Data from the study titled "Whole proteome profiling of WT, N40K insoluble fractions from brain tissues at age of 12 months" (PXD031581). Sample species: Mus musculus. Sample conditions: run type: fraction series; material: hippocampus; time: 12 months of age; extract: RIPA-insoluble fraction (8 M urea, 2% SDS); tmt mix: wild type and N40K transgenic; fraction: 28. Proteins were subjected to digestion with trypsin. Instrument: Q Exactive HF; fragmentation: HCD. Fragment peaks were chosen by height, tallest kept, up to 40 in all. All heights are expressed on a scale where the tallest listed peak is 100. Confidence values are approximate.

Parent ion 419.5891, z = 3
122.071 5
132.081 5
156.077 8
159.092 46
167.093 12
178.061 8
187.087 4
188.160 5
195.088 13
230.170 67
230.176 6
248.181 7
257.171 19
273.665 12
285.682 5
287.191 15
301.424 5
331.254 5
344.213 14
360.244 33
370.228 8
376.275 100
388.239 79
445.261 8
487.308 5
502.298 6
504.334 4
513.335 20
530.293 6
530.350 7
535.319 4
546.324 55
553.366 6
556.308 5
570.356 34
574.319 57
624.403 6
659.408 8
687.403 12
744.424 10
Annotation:
- 376.275: y1+
- 513.335: y2+
- 257.171: y2++
- 570.356: y3+
- 285.682: y3++
- 287.191: b1+
- 388.239: b2+
- 574.319: b3+
- 687.403: b4+
- 744.424: b5+
- 370.228: b2-H2O+
- 556.308: b3-H2O+
- 360.244: a2+
- 546.324: a3+
- 659.408: a4+
- 167.093: internal GH-CO
- 195.088: internal GH
- 159.092: Imm-W
- 230.170: whole tag
ID: (+229.16)-GTWLGHK(+229.16)
How sure: 99%
Formula: C53[13C]8H95N13[15N]2O13 | Error: +0.9 ppm | Cleavages seen: 6 of 6 | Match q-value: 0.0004 | Protein: Diacylglycerol lipase-alpha (Dagla, Q6WQJ1)